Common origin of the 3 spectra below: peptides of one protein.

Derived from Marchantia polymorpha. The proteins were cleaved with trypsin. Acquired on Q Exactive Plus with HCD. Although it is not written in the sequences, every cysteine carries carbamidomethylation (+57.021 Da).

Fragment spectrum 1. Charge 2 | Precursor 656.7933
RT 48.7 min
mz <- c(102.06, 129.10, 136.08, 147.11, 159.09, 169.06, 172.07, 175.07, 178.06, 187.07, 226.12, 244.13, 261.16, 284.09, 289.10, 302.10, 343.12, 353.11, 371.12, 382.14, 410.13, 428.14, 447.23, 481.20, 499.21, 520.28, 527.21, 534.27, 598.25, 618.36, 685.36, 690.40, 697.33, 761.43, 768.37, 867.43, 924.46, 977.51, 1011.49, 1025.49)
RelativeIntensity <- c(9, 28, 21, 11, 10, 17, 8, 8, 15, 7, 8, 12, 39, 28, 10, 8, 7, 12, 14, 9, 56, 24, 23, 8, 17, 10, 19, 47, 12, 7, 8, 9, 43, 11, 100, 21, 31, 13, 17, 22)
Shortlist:
* EGDSGVAYSWNK - very high
Peak labels: 102.06 = a1+, 129.10 = y1-H2O+, 136.08 = imm. Y, 147.11 = y1+, 159.09 = imm. W, 169.06 = b2-H2O+, 187.07 = b2+, 244.13 = y2-NH3+, 261.16 = y2+, 284.09 = b3-H2O+, 302.10 = b3+, 371.12 = b4-H2O+, 428.14 = b5-H2O+, 447.23 = y3+, 527.21 = b6-H2O+, 534.27 = y4+, 598.25 = b7-H2O+, 697.33 = y5+, 768.37 = y6+, 867.43 = y7+, 924.46 = y8+, 1011.49 = y9+

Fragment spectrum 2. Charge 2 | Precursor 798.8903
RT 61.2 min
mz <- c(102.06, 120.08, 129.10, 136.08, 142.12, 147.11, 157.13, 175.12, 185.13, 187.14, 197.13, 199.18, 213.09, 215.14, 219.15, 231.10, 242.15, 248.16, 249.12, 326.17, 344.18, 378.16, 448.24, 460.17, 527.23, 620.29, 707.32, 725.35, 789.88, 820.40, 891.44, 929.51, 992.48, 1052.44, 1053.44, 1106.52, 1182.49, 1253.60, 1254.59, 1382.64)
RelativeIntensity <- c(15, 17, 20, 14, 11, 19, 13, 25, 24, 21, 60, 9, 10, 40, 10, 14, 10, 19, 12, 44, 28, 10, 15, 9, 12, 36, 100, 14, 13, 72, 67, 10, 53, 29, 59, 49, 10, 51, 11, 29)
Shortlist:
* LTEFNTAISGDEATK - very high
Peak labels: 102.06 = imm. E, 120.08 = imm. F, 129.10 = y1-H2O+, 147.11 = y1+, 157.13 = int AI-CO, 185.13 = int AI, 187.14 = a2+, 197.13 = b2-H2O+, 213.09 = int TE-H2O, 215.14 = b2+, 231.10 = int TE, 248.16 = y2+, 326.17 = b3-H2O+, 344.18 = b3+, 378.16 = int TEF, 448.24 = y4+, 620.29 = y6+, 707.32 = y7+, 789.88 = parent-H2O++, 820.40 = y8+, 891.44 = y9+, 992.48 = y10+, 1106.52 = y11+, 1253.60 = y12+, 1382.64 = y13+

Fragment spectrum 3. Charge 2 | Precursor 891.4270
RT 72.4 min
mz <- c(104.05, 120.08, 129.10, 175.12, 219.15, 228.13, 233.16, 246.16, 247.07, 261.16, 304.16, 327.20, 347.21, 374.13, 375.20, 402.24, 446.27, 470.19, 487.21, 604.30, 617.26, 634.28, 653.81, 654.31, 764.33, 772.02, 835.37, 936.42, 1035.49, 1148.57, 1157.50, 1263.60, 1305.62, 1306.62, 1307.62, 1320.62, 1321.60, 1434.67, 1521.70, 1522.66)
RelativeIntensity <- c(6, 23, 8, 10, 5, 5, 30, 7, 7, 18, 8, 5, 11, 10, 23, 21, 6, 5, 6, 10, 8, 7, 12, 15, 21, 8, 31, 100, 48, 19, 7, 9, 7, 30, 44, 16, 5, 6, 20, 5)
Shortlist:
* FLSNGDLVTACSDGVAR - very high
Peak labels: 120.08 = imm. F, 175.12 = y1+, 228.13 = int GVA, 233.16 = a2+, 246.16 = y2+, 261.16 = b2+, 374.13 = int SNGD, 402.24 = y4+, 604.30 = y6+, 617.26 = b6-NH3+, 634.28 = b6+, 764.33 = y7+, 835.37 = y8+, 936.42 = y9+, 1035.49 = y10+, 1148.57 = y11+, 1263.60 = y12+, 1320.62 = y13+, 1521.70 = y15+

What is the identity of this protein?
Phospholipase A-2-activating protein (AXG93_1587s1290, A0A176WP14).

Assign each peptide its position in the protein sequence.
FLSNGDLVTACSDGVAR (275-291), EGDSGVAYSWNK (352-363), LTEFNTAISGDEATK (525-539).

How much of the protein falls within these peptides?
covered=44; length=758 residues; coverage=6%